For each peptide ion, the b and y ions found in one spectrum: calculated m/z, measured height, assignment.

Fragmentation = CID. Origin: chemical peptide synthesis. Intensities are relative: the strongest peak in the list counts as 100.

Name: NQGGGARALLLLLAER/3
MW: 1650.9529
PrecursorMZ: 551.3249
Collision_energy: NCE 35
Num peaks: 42
175.119 2 y1+
188.103 1 y3++
243.109 9 b2+
300.130 2 b3+
301.187 3 y5++
304.162 7 y2+
321.159 1 b7++
356.678 2 b8++
357.152 2 b4+
375.199 22 y3+
413.220 6 b9++
414.173 3 b5+
414.271 3 y7++
469.762 16 b10++
470.813 2 y8++
485.210 6 b6+
488.283 28 y4+
506.332 3 y9++
526.304 30 b11++
582.846 18 b12++
584.382 3 y10++
601.367 17 y5+
639.388 30 b13++
641.311 4 b7+
648.411 4 y12++
674.907 11 b14++
676.922 8 y13++
705.433 100 y14++
712.349 5 b8+
714.451 12 y6+
739.428 4 b15++
769.462 4 y15++
825.433 3 b9+
827.535 5 y7+
938.517 3 b10+
940.619 1 y8+
1011.656 1 y9+
1051.601 1 b11+
1164.685 1 b12+
1238.794 1 y11+
1348.806 1 b14+
1537.917 1 y15+

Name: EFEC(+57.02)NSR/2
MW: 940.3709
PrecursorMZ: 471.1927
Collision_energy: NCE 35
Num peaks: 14
175.119 15 y1+
262.151 43 y2+
268.616 4 y4++
277.118 10 b2+
333.137 52 y5++
376.194 77 y3+
406.161 18 b3+
406.671 18 y6++
536.225 100 y4+
566.192 2 b4+
665.267 29 y5+
680.234 2 b5+
767.266 4 b6+
812.336 9 y6+

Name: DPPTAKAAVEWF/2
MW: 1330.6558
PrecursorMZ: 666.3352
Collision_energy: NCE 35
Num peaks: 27
213.087 6 b2+
310.140 3 b3+
341.182 2 b7++
352.166 39 y2+
411.187 6 b4+
426.235 4 b9++
461.245 1 y8++
481.208 19 y3+
482.225 21 b5+
490.756 9 b10++
511.769 4 y9++
560.295 41 y10++
580.277 14 y4+
608.822 52 y11++
610.320 45 b6+
651.314 17 y5+
681.357 5 b7+
722.351 7 y6+
752.394 26 b8+
850.446 13 y7+
851.462 84 b9+
921.483 6 y8+
980.505 100 b10+
1022.531 5 y9+
1119.583 24 y10+
1166.584 13 b11+
1216.636 1 y11+

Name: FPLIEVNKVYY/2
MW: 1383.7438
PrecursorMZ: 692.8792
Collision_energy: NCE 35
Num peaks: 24
245.128 7 b2+
343.679 1 y5++
345.145 62 y2+
358.213 15 b3+
393.213 1 y6++
444.213 4 y3+
471.276 23 b8++
471.297 23 b4+
520.811 14 b9++
572.308 8 y4+
600.339 16 b5+
602.342 63 b10++
619.345 15 y10++
686.351 2 y5+
699.408 6 b6+
785.419 20 y6+
813.451 8 b7+
914.462 43 y7+
941.545 21 b8+
1027.546 22 y8+
1040.614 100 b9+
1140.630 13 y9+
1203.677 25 b10+
1237.683 1 y10+

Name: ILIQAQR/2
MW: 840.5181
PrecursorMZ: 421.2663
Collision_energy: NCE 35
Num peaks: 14
175.119 3 y1+
227.175 45 b2+
251.640 1 y4++
303.178 5 y2+
308.182 21 y5++
340.259 11 b3+
364.724 2 y6++
374.215 14 y3+
468.318 5 b4+
502.273 32 y4+
539.355 3 b5+
615.357 100 y5+
667.414 4 b6+
728.441 6 y6+

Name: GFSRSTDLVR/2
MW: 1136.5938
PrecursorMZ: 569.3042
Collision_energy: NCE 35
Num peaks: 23
175.119 11 y1+
205.097 2 b2+
268.135 1 b5++
274.187 2 y2+
292.129 1 b3+
302.177 1 y5++
376.172 1 b7++
387.271 80 y3+
423.743 2 y7++
432.714 1 b8++
448.230 5 b4+
467.259 3 y8++
482.248 2 b9++
502.298 3 y4+
535.262 2 b5+
603.346 4 y5+
636.310 1 b6+
690.378 18 y6+
751.337 100 b7+
846.479 1 y7+
864.421 16 b8+
933.511 1 y8+
963.489 25 b9+

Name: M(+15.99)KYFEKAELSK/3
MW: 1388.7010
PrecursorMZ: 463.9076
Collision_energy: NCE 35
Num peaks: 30
147.113 8 y1+
174.118 1 y3++
220.104 1 b3++
234.145 10 y2+
238.639 1 y4++
274.158 5 y5++
276.138 11 b2+
338.205 26 y6++
347.229 27 y3+
358.160 5 b5++
402.727 6 y7++
422.207 15 b6++
439.201 11 b3+
476.261 50 y8++
476.271 50 y4+
522.247 16 b8++
547.309 100 y5+
557.793 88 y9++
578.789 19 b9++
586.269 12 b4+
621.840 21 y10++
622.305 38 b10++
675.404 18 y6+
715.312 36 b5+
804.446 6 y7+
843.407 6 b6+
914.444 1 b7+
951.515 3 y8+
1043.487 2 b8+
1114.578 1 y9+

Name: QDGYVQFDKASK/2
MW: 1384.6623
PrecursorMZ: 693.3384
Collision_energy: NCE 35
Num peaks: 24
234.145 5 y2+
244.093 2 b2+
305.182 3 y3+
412.219 1 y7++
433.277 15 y4+
461.753 2 y8++
464.178 4 b4+
543.285 5 y9++
548.304 7 y5+
563.246 6 b5+
571.796 61 y10++
576.770 1 b10++
620.286 9 b11++
629.309 100 y11++
823.431 14 y7+
838.373 2 b7+
922.499 16 y8+
953.400 5 b8+
1081.495 1 b9+
1085.563 1 y9+
1142.584 6 y10+
1152.532 6 b10+
1239.564 7 b11+
1257.611 2 y11+

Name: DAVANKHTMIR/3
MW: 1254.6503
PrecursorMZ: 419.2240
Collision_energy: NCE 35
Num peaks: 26
175.119 5 y1+
187.071 22 b2+
210.125 1 y3++
260.649 4 y4++
286.140 10 b3+
288.203 3 y2+
300.161 1 b6++
329.179 5 y5++
357.177 40 b4+
368.690 7 b7++
393.226 7 y6++
419.214 1 b8++
419.243 1 y3+
450.248 10 y7++
471.220 3 b5+
484.735 20 b9++
485.766 100 y8++
520.291 16 y4+
535.300 70 y9++
541.277 3 b10++
599.315 1 b6+
657.350 10 y5+
736.374 1 b7+
785.445 1 y6+
837.421 1 b8+
899.488 1 y7+

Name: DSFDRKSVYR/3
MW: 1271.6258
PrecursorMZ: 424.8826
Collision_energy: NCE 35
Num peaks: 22
175.119 22 y1+
203.066 16 b2+
219.129 1 y3++
311.135 1 b5++
326.692 3 y5++
338.182 17 y2+
350.135 4 b3+
375.182 9 b6++
404.743 100 y6++
418.698 2 b7++
437.251 11 y3+
462.257 45 y7++
465.162 14 b4+
468.233 1 b8++
524.283 27 y4+
535.791 95 y8++
549.764 3 b9++
579.307 12 y9++
621.263 2 b5+
652.378 1 y5+
749.358 6 b6+
836.390 1 b7+

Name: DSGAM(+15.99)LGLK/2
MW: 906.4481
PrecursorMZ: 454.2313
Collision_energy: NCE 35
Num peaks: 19
147.113 10 y1+
203.066 28 b2+
260.088 20 b3+
260.197 20 y2+
289.173 1 y5++
317.218 29 y3+
324.691 2 y6++
331.125 12 b4+
353.202 20 y7++
396.718 22 y8++
430.302 24 y4+
478.160 8 b5+
577.338 37 y5+
591.244 12 b6+
648.266 24 b7+
648.375 24 y6+
705.396 100 y7+
761.350 18 b8+
792.428 1 y8+

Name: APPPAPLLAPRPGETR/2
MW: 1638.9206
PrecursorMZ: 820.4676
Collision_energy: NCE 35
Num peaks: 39
266.150 2 b3+
276.167 14 y2+
363.203 4 b4+
405.209 2 y3+
434.240 3 b5+
442.241 1 y8++
462.231 2 y4+
498.783 1 y9++
531.293 2 b6+
541.329 3 b11++
555.325 1 y10++
559.283 11 y5+
589.856 2 b12++
603.851 5 y11++
618.367 1 b13++
639.370 3 y12++
644.377 3 b7+
682.888 1 b14++
687.896 7 y13++
715.385 5 y6+
733.412 5 b15++
736.423 100 y14++
757.461 13 b8+
784.949 40 y15++
812.437 47 y7+
828.498 2 b9+
883.474 6 y8+
925.551 3 b10+
996.559 4 y9+
1081.652 9 b11+
1109.643 1 y10+
1178.704 2 b12+
1206.695 6 y11+
1235.726 1 b13+
1277.732 2 y12+
1364.769 40 b14+
1374.785 17 y13+
1465.816 5 b15+
1471.838 9 y14+

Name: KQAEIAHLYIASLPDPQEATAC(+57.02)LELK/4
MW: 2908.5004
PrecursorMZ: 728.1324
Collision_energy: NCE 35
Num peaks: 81
229.124 1 b4++
251.665 1 y4++
257.161 1 b2+
260.145 4 b7+++
260.197 4 y2+
321.184 1 b6++
328.198 1 b3+
352.194 1 b9+++
367.199 1 y6++
389.239 6 y3+
389.714 6 b7++
413.568 2 b11+++
417.723 1 y7++
442.579 1 b12+++
446.256 3 b8++
453.242 2 y8++
457.241 1 b4+
480.273 1 b13+++
502.324 5 y4+
512.624 3 b14+++
517.763 2 y9++
527.788 6 b9++
570.325 2 b5+
583.317 5 b16+++
584.330 10 b10++
619.848 15 b11++
626.004 17 b17+++
630.319 49 y11++
641.362 3 b6+
662.354 22 y5+
663.364 20 b12++
669.018 48 b18+++
687.832 5 y12++
692.697 46 b19+++
719.906 66 b13++
726.379 1 b20+++
733.391 4 y6+
736.359 3 y13++
750.058 2 b21+++
757.056 1 y20+++
768.433 3 b14++
778.421 1 b7+
780.735 2 y21+++
792.901 2 y14++
803.402 3 b22+++
818.430 1 y22+++
825.946 100 b15++
834.439 22 y7+
836.417 5 y15++
841.097 10 b23+++
861.444 2 y23+++
874.473 5 b16++
885.123 4 y24+++
891.505 1 b8+
905.476 24 y8+
921.806 20 b25+++
927.809 3 y25+++
928.477 2 y17++
938.502 14 b17++
1003.023 8 b18++
1010.009 1 y18++
1034.519 11 y9+
1038.542 2 b19++
1054.568 1 b9+
1066.551 1 y19++
1089.066 1 b20++
1124.584 2 b21++
1135.080 1 y20++
1162.577 1 y10+
1167.652 1 b10+
1170.599 1 y21++
1204.599 4 b22++
1238.689 1 b11+
1259.630 1 y11+
1261.141 2 b23++
1291.662 1 y23++
1325.663 2 b24++
1325.721 2 b12+
1374.657 1 y12+
1438.805 1 b13+
1471.710 1 y13+